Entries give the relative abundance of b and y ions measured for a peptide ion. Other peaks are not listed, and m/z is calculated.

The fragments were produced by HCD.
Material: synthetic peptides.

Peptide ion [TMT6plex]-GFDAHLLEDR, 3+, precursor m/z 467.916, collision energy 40
175.119 330 y1
287.192 40 b1
290.146 240 y2
379.195 170 b5^2
391.711 80 y6^2
419.188 90 y3
427.230 10 y7^2
434.260 70 b2
435.737 30 b6^2
532.273 400 y4
549.287 999 b3
620.324 619 b4
645.357 410 y5
757.383 30 b5
782.416 30 y6

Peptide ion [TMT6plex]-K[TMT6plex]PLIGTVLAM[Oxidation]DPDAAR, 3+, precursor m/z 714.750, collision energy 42
175.119 240 y1
246.156 30 y2
294.218 120 b1^2
317.193 519 y3
342.744 60 b2^2
399.286 280 b3^2
432.220 20 y4
455.828 140 b4^2
484.339 260 b5^2
529.273 999 y5
534.863 460 b6^2
584.397 230 b7^2
587.428 240 b1
640.939 100 b8^2
644.300 30 y6
676.458 40 b9^2
684.481 10 b2
797.565 40 b3
862.372 10 y8
910.649 20 b4
967.670 30 b5
1068.718 40 b6
1167.786 10 b7

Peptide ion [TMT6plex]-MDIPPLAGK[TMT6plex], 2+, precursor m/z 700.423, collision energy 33
357.739 30 y5^2
361.211 100 b1
376.276 60 y1
406.266 210 y6^2
433.297 140 y2
476.238 989 b2
504.334 120 y3
589.322 689 b3
617.418 40 y4
686.374 80 b4
714.471 200 y5
811.524 999 y6
896.511 30 b6
924.608 200 y7
967.548 30 b7
1024.570 10 b8
1039.635 60 y8

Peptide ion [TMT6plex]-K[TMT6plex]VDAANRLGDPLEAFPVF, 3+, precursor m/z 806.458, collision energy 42
166.086 60 y1
265.155 100 y2
294.218 20 b1^2
343.752 20 b2^2
362.207 110 y3
401.265 230 b3^2
436.784 30 b4^2
472.302 40 b5^2
509.276 10 y4
529.324 50 b6^2
587.428 100 b1
607.375 50 b7^2
686.497 20 b2
692.427 40 b9^2
749.941 999 b10^2
798.467 20 b11^2
801.523 190 b3
855.009 50 b12^2
872.561 20 b4
919.530 180 b13^2
943.598 10 b5
955.049 50 b14^2
1057.641 10 b6
1498.874 20 b10

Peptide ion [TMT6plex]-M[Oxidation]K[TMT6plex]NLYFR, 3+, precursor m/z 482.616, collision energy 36
175.119 999 y1
322.187 116 y2
367.735 46 b2^2
377.206 23 b1
424.757 209 b3^2
481.299 256 b4^2
485.251 163 y3
535.321 720 y6^2
562.831 372 b5^2
598.335 116 y4
636.365 70 b6^2
712.378 163 y5

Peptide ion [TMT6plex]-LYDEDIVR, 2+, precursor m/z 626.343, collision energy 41
175.119 979 y1
274.187 130 y2
343.254 320 b1
387.271 629 y3
502.298 150 y4
506.318 130 b2
621.345 360 b3
631.341 360 y5
746.368 60 y6
750.387 170 b4
865.414 999 b5
909.431 130 y7
978.498 70 b6

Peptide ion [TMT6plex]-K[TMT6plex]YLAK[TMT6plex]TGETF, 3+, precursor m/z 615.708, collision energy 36
166.086 558 y1
267.134 441 y2
294.218 720 b1^2
375.749 929 b2^2
432.291 999 b3^2
467.810 488 b4^2
587.428 418 b1
646.439 558 b5^2
725.473 232 b7^2
750.491 302 b2
789.995 790 b8^2
840.519 93 b9^2
863.576 441 b3
911.504 558 y6
934.613 395 b4
982.541 976 y7
1095.625 441 y8
1258.688 604 y9

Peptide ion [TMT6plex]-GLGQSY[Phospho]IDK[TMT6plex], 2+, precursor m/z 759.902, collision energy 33
287.192 180 b1
376.276 999 y1
400.276 290 b2
457.297 140 b3
491.303 120 y2
585.356 170 b4
604.387 70 y3
672.388 70 b5
847.416 40 y4
915.417 30 b6
934.448 90 y5
1028.502 40 b7
1119.528 110 y7
1143.528 290 b8
1232.613 30 y8

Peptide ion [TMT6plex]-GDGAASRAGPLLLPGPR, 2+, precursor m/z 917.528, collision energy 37
175.119 500 y1
272.172 191 y2
287.192 220 b1
329.193 118 y3
402.219 867 b2
426.246 999 y4
459.240 353 b3
530.277 558 b4
535.283 88 b10^2
539.330 264 y5
591.825 426 b11^2
601.314 411 b5
617.375 73 y12^2
648.367 353 b12^2
652.414 147 y6
688.346 250 b6
704.909 162 b13^2
716.923 955 y15^2
753.435 162 b14^2
830.473 73 b16^2
844.447 176 b7
862.551 220 y8
919.572 485 y9
990.609 573 y10
1069.559 59 b10
1182.643 132 b11
1295.727 162 b12
1408.811 118 b13

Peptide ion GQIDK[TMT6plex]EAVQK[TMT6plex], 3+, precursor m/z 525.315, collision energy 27
186.087 370 b2
252.671 60 y2^2
299.171 70 b3
302.205 70 y3^2
376.276 380 y1
450.753 100 b6^2
486.272 210 b7^2
504.334 999 y2
535.806 200 b8^2
580.874 130 y6^2
603.403 679 y3
638.387 490 y7^2
674.440 220 y4
694.929 440 y8^2
803.482 70 y5
900.499 60 b6
971.536 60 b7

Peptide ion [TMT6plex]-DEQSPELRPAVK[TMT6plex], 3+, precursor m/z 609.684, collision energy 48
322.221 70 y4^2
345.197 999 b1
376.276 839 y1
400.271 20 y5^2
456.813 130 y6^2
474.240 649 b2
475.344 380 y2
546.381 280 y3
569.861 30 y8^2
592.809 20 b8^2
602.298 579 b3
643.434 579 y4
689.330 440 b4
786.383 30 b5
915.426 160 b6
1028.510 40 b7